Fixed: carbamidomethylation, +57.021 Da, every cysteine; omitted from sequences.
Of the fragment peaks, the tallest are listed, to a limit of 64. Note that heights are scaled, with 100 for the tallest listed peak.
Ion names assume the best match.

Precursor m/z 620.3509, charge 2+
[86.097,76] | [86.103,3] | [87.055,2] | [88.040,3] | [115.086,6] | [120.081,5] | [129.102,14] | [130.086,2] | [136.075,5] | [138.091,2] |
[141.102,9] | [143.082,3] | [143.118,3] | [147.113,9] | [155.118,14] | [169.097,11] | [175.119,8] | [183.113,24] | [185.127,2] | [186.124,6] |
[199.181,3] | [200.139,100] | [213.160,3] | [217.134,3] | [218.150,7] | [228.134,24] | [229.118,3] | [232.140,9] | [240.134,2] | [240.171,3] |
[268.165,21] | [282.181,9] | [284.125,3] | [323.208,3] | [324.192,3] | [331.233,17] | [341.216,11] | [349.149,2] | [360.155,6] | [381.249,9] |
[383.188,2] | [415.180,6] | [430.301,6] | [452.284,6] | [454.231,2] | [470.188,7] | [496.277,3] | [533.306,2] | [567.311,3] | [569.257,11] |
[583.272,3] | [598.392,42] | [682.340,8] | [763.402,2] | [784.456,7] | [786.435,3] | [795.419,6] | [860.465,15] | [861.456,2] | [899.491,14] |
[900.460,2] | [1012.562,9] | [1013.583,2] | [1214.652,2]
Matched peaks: a2 at 200.14, imm(L/I) at 86.10, y6 at 598.39, b2 at 228.13, PAV internal at 268.17, y3 at 331.23, y9 at 899.49, y1-H2O at 129.10, PA internal at 169.10, b3 at 341.22, y1 at 147.11, PA-CO internal at 141.10, y10 at 1012.56, PAVL internal at 381.25, y8 at 784.46, y2 at 218.15, PAVLA internal at 452.28, y4 at 430.30, LDAD internal at 415.18, ADP internal at 284.13, b3-H2O at 323.21, LD internal at 229.12, b3-NH3 at 324.19, imm(D) at 88.04, VL internal at 213.16, y1-NH3 at 130.09, a1 at 87.06, LA internal at 185.13
Interpretation: NLLDADPAVLAK, 0.99
Modified residues: none
Monoisotopic mass: 1238.6871 Da
Error: +0.2 ppm
Matched intensity: 69%
Cleavages seen: 8 of 11

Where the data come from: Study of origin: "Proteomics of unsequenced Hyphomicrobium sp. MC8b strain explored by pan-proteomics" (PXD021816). Taxonomy: Hyphomicrobium sp. MC8b. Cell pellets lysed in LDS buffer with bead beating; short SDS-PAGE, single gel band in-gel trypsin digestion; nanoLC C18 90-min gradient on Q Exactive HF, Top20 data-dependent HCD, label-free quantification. The sample was digested using trypsin. The instrument was Q Exactive HF.